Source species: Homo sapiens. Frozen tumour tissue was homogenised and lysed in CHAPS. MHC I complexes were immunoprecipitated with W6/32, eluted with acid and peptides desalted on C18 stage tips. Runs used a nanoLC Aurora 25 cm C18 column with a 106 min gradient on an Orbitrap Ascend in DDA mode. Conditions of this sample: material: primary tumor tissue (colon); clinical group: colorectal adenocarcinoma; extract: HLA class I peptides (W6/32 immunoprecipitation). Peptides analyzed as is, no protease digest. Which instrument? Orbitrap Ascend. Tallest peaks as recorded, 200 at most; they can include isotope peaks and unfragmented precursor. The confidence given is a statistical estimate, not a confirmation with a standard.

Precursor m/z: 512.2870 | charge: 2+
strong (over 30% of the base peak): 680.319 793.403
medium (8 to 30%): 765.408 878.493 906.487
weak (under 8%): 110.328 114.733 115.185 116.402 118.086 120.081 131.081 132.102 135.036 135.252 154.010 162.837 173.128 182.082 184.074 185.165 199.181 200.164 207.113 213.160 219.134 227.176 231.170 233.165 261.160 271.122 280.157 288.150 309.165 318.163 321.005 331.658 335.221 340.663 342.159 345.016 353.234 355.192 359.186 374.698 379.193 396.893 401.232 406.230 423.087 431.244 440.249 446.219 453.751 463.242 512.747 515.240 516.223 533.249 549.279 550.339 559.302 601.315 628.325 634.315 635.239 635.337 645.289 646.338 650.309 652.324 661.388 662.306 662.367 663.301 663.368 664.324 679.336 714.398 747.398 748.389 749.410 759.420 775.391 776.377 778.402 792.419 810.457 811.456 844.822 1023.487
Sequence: ASSRMFLLV - favoured, 80% or MRASSFLIV - outside chance, 5%
Ion assignments for the first candidate:
y1	118.086
y2	231.170
b5	533.249
b6	680.319
b6²⁺	340.663
b7	793.403
b8	906.487
b8²⁺	453.751
y2-H2O	213.160
b5-H2O	515.240
b5-NH3	516.223
b6-H2O	662.306
b6-H2O²⁺	331.658
b7-H2O	775.391
b7-NH3	776.377
a2	131.081
a6	652.324
a7	765.408
a8	878.493
int. LL-CO	199.181
int. LL	227.176
int. FL-CO	233.165
int. FL	261.160
int. RM	288.150
imm. F	120.081